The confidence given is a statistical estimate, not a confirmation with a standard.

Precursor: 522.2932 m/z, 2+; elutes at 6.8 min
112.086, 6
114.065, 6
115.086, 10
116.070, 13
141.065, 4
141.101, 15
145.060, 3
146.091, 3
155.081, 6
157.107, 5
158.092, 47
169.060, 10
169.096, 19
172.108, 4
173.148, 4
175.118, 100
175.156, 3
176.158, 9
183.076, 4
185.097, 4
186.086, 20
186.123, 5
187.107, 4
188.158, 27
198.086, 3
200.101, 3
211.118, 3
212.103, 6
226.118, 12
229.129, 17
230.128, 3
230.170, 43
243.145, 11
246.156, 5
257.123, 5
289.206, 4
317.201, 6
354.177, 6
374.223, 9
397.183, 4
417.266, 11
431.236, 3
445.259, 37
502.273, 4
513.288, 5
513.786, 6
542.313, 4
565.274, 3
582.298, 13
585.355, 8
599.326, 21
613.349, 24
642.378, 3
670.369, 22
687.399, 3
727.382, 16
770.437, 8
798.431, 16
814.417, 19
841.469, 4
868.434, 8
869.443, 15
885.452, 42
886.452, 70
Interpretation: (tmt)-SGAPAGQAR (0.99)
Modifications: a TMT 6/10/11-plex tag on the N-terminus | Chemical formula: C40[13C]4H75N14[15N]O14 | Explained intensity: 63% | From protein: Component of cytosolic 80S ribosome and 60S large subunit (HaLaN_04499, A0A699YJE5) | Location: 97-105 | Measured neutral mass: 1042.572 Da | Specificity: one end was not made by the enzyme | Stretches of unproven order: none
Peaks accounted for: y1+ at 175.118, y2+ at 246.156, y4+ at 431.236, y5+ at 502.273, y6+ at 599.326, y8+ at 727.382, b1+ at 317.201, b2+ at 374.223, b3+ at 445.259, b4+ at 542.313, b5+ at 613.349, b6+ at 670.369, b7+ at 798.431, y1-H2O+ at 157.107, y1-NH3+ at 158.092, y2-NH3+ at 229.129, y6-NH3+ at 582.298, a1+ at 289.206, a3+ at 417.266, a5+ at 585.355, a6+ at 642.378, a7+ at 770.437, p-H2O++ at 513.288, int(AP-CO) at 141.101, int(AP) at 169.096, int(QA-CO) at 172.108, int(GQ) at 186.086, int(QA) at 200.101, int(GAP) at 226.118, int(AGQ) at 257.123, int(PAGQ) at 354.177, Imm-R-NH3 at 112.086, whole tag at 230.170, p-H2O++ M+1 at 513.786

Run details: Sample conditions: organism: Haematococcus pluvialis; material: extracellular vesicles from culture medium; treatment: high light (350 µmol/m2/s) and sodium acetate (45 mM) stress; extract: exosome protein extraction kit, tryptic peptides; method: TMT labelling, HPLC fractionation, LC-MS/MS. Digestion enzyme: trypsin.